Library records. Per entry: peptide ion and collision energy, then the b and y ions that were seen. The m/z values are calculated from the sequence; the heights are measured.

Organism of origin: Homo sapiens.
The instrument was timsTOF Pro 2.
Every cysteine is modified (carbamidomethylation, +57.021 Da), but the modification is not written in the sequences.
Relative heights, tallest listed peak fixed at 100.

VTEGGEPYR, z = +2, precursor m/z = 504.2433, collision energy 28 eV
> 387.187 33 = b4,
> 435.235 69 = y3,
> 564.278 59 = y4,
> 621.299 50 = y5,
> 678.321 88 = y6,
> 807.363 100 = y7,
> 908.411 90 = y8

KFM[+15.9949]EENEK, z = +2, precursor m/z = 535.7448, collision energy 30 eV
> 390.198 100 = y3,
> 423.206 82 = b3,
> 648.284 53 = y5,
> 795.319 75 = y6,
> 795.334 82 = b6,
> 942.387 50 = y7

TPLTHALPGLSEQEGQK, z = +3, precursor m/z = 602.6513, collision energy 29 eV
> 416.240 4 = b8^2,
> 444.751 100 = b9^2,
> 459.730 86 = y8^2,
> 461.235 46 = y4,
> 536.767 73 = y10^2,
> 589.294 24 = y5,
> 621.336 34 = b6,
> 718.337 33 = y6,
> 734.420 38 = b7,
> 805.369 35 = y7,
> 888.494 28 = b9,
> 1072.527 35 = y10,
> 1256.648 32 = y12

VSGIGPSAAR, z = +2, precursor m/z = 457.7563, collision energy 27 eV
> 501.278 90 = y5,
> 558.299 58 = y6,
> 671.383 94 = y7,
> 728.405 100 = y8,
> 815.437 74 = y9

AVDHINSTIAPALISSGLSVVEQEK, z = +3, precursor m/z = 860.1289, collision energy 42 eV
> 404.214 32 = y3,
> 423.199 52 = b4,
> 476.248 35 = b9^2,
> 511.767 59 = b10^2,
> 533.257 58 = y4,
> 536.283 36 = b5,
> 560.293 71 = b11^2,
> 581.801 91 = y11^2,
> 595.812 100 = b12^2,
> 632.325 57 = y5,
> 638.343 54 = y12^2,
> 650.326 25 = b6,
> 652.354 86 = b13^2,
> 708.896 60 = b14^2,
> 731.393 44 = y6,
> 737.358 28 = b7,
> 752.412 43 = b15^2,
> 778.930 68 = y15^2,
> 818.425 52 = y7,
> 838.405 52 = b8,
> 931.509 30 = y8,
> 951.489 28 = b9,
> 965.031 46 = y19^2,
> 988.531 61 = y9,
> 1022.527 31 = b10,
> 1023.565 47 = b21^2,
> 1075.563 46 = y10,
> 1162.595 67 = y11,
> 1190.616 25 = b12,
> 1275.679 32 = y12,
> 1303.700 19 = b13,
> 1388.763 49 = y13,
> 1416.785 41 = b14,
> 1459.800 7 = y14,
> 1556.853 28 = y15

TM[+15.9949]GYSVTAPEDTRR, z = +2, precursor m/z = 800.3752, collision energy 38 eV
> 306.112 100 = b3,
> 547.295 60 = y4,
> 676.337 60 = y5,
> 773.390 55 = y6,
> 1168.483 31 = b11,
> 1351.660 26 = y12

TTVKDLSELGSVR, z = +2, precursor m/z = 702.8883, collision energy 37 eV
> 302.171 57 = b3,
> 418.241 76 = y4,
> 531.325 58 = y5,
> 545.293 76 = b5,
> 660.367 32 = y6,
> 747.400 62 = y7,
> 860.484 72 = y8,
> 975.511 100 = y9,
> 1103.605 57 = y10,
> 1202.674 35 = y11

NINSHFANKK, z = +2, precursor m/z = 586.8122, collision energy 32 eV
> 228.134 100 = b2,
> 607.356 39 = y5,
> 744.415 59 = y6,
> 831.447 83 = y7,
> 945.490 48 = y8

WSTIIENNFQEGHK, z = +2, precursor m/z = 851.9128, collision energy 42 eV
> 341.193 7 = y3,
> 375.166 100 = b3,
> 470.236 98 = y4,
> 488.250 96 = b4,
> 598.294 46 = y5,
> 601.334 41 = b5,
> 859.406 6 = y7,
> 973.449 80 = y8,
> 1102.491 47 = y9,
> 1215.575 35 = y10,
> 1362.632 44 = b11,
> 1429.707 17 = y12

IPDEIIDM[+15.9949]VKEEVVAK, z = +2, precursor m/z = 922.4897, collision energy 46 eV
> 317.218 100 = y3,
> 455.214 62 = b4,
> 568.298 66 = b5,
> 681.382 23 = b6,
> 796.409 68 = b7,
> 802.467 74 = y7,
> 901.535 52 = y8,
> 1170.608 69 = b10,
> 1518.808 21 = y13

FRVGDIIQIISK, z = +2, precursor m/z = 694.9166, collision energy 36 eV
> 304.177 100 = b2,
> 588.372 18 = y5,
> 688.378 41 = b6,
> 929.520 27 = b8,
> 1085.656 32 = y10,
> 1155.688 39 = b10

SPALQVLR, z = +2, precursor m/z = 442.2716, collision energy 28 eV
> 256.129 40 = b3,
> 288.203 30 = y2,
> 369.213 38 = b4,
> 515.330 78 = y4,
> 628.414 100 = y5,
> 699.451 48 = y6,
> 796.504 37 = y7

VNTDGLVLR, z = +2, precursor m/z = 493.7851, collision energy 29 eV
> 387.271 51 = y3,
> 487.215 7 = b5,
> 500.355 63 = y4,
> 557.377 88 = y5,
> 672.404 35 = y6,
> 699.367 69 = b7,
> 773.452 100 = y7,
> 887.495 52 = y8

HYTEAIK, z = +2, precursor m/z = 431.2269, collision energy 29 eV
> 301.130 44 = b2,
> 331.234 32 = y3,
> 402.177 23 = b3,
> 460.277 24 = y4,
> 531.220 40 = b4,
> 561.324 83 = y5,
> 602.257 100 = b5,
> 715.341 27 = b6,
> 724.388 44 = y6